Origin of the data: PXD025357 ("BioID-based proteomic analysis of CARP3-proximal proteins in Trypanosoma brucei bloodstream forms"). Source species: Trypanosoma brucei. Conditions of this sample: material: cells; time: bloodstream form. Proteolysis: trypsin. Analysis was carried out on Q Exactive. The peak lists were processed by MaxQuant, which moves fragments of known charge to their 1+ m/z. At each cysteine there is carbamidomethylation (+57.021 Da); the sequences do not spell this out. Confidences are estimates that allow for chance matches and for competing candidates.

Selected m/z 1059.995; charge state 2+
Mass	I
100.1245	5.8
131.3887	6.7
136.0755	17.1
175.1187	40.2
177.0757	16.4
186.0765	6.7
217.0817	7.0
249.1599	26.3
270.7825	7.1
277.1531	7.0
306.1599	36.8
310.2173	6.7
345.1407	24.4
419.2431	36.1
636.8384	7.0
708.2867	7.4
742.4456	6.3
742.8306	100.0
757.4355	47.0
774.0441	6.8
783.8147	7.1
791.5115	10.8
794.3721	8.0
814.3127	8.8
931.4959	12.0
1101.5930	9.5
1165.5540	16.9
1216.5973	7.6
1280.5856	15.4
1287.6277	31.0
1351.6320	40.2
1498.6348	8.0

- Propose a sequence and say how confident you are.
  IYSEQFADSM(ox)SSPQIIMR
Probability: 99%
Not ruled out: n/a

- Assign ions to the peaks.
  757.44 = y6, 175.12 = y1, 1351.63 = y12, 306.16 = y2, 419.24 = y3, 1287.63 = y12-64, 249.16 = a2, 345.14 = int SEQ, 136.08 = immonium Y, 1165.55 = y10, 1280.59 = y11, 931.50 = y8, 1216.60 = y11-64, 277.15 = b2, 217.08 = int SE